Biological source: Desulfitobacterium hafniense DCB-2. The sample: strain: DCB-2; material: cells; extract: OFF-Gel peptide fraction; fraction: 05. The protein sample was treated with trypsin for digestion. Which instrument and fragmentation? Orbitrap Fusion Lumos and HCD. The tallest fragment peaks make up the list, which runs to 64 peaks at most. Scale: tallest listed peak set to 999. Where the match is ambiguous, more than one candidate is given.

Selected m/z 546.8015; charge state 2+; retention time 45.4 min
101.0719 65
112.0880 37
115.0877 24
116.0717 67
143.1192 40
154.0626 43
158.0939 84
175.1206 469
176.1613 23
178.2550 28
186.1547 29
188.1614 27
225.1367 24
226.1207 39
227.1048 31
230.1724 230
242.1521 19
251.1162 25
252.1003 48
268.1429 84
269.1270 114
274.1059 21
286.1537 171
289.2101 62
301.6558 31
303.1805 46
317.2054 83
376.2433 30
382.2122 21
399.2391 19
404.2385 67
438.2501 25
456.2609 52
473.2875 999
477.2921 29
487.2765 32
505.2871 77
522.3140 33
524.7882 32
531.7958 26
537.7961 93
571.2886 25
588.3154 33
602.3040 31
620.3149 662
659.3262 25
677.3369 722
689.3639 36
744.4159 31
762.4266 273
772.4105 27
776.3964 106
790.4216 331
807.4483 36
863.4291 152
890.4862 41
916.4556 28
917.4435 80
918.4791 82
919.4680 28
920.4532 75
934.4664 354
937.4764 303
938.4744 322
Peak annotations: 175.1206 (y1 +R) | 303.1805 (y2 +Q) | 473.2875 (y4 +GL) | 588.3154 (y5 +D) | 689.3639 (y6 +T) | 776.3964 (y7 +S) | 317.2054 (b1 +(+229.16)-S) | 404.2385 (b2 +S) | 505.2871 (b3 +T) | 620.3149 (b4 +D) | 677.3369 (b5 +G) | 790.4216 (b6 +L) | 918.4791 (b7 +Q) | 158.0939 (y1-NH3) | 286.1537 (y2-NH3) | 399.2391 (y3-NH3) | 456.2609 (y4-NH3) | 571.2886 (y5-NH3) | 487.2765 (b3-H2O) | 602.3040 (b4-H2O) | 659.3262 (b5-H2O) | 772.4105 (b6-H2O) | 289.2101 (a1) | 376.2433 (a2) | 477.2921 (a3) | 762.4266 (a6) | 890.4862 (a7) | 537.7961 (precursor-H2O(2+)) | 242.1521 (LQ internal) | 274.1059 (TDG internal) | 101.0719 (Q immonium) | 112.0880 (R-NH3 immonium) | 230.1724 (intact tag)
Candidate: (+229.16)-SSTDGLQR - 0.99
Modifications: a TMT 6/10/11-plex tag on the N-terminus | Elemental formula: C41[13C]4H78N13[15N]O17 | Bonds covered: 7 of 7 | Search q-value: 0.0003 | Organism: Desulfitobacterium hafniense | Measured neutral mass: 1091.588 Da | Cleavage: one end was not made by the enzyme | Order not fixed by the main ion series: none